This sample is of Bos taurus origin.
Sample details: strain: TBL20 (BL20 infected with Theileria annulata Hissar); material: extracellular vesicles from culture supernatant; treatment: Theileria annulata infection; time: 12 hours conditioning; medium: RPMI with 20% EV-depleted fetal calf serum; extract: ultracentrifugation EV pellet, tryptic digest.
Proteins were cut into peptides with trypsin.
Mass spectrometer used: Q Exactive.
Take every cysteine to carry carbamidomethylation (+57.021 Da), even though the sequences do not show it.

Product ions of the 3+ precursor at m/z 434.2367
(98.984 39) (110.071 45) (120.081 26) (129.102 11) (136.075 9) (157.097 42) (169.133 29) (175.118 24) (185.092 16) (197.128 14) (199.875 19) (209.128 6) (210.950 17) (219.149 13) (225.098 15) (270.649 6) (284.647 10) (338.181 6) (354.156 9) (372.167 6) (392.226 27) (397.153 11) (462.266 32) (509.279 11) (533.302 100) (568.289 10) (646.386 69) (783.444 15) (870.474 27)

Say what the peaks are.
175.118 y1 +R | 462.266 y4 +SSL | 533.302 y5 +A | 646.386 y6 +L | 783.444 y7 +H | 392.226 y7++ | 870.474 y8 +S | 509.279 y9++ +F | 185.092 b2 +SP | 157.097 a2 | 169.133 int PV-CO | 197.128 int PV | 225.098 int SH | 338.181 int SHL | 354.156 int FSH-H2O | 372.167 int FSH | 568.289 int PVFSH | 110.071 immonium H | 120.081 immonium F

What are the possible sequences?
SPVFSHLASSLR
Certainty: firm, 99%
Next best: none in contention

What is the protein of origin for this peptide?
Uncharacterized protein (LOC100337390, A0AAA9RZT1), residues 915 to 926 (not unique: other genes encoding it, 8).

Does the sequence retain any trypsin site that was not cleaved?
No missed sites.